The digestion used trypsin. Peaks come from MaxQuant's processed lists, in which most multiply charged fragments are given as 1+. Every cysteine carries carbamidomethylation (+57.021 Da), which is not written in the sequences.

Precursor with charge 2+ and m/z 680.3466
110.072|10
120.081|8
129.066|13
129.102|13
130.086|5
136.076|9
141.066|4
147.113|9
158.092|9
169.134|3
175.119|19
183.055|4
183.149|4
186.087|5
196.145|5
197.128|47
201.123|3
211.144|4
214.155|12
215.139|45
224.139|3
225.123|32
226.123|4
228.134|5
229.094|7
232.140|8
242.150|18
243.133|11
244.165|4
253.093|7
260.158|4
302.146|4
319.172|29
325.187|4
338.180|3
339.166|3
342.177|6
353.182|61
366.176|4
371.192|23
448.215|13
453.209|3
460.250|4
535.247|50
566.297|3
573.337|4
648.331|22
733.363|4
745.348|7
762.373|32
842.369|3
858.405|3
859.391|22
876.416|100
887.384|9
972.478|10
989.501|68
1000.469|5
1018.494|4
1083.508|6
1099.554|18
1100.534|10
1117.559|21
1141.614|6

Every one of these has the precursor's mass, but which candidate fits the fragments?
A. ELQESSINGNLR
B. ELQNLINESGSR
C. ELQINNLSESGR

C (ELQINNLSESGR). The counts of b and y ions that match are 5 for A, 8 for B and 12 for C.

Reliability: 99%
Labelled peaks: y8 876.416, y9 989.501, b3-H2O 353.182, y5 535.247, a2 215.139, y7 762.373, b2-H2O 225.123, y3 319.172, b3 371.192, y6 648.331, y8-NH3 859.391, y10 1117.559, y1 175.119, y10-H2O 1099.554, internal LQ 242.150, y4 448.215, internal LQ-CO 214.155, b2 243.133, y10-NH3 1100.534, y9-NH3 972.478, y1-NH3 158.092, y2 232.140, y7-NH3 745.348, internal NN 229.094, internal INN 342.177, internal IN 228.134, y3-NH3 302.146, internal LS 201.123, y8-H2O 858.405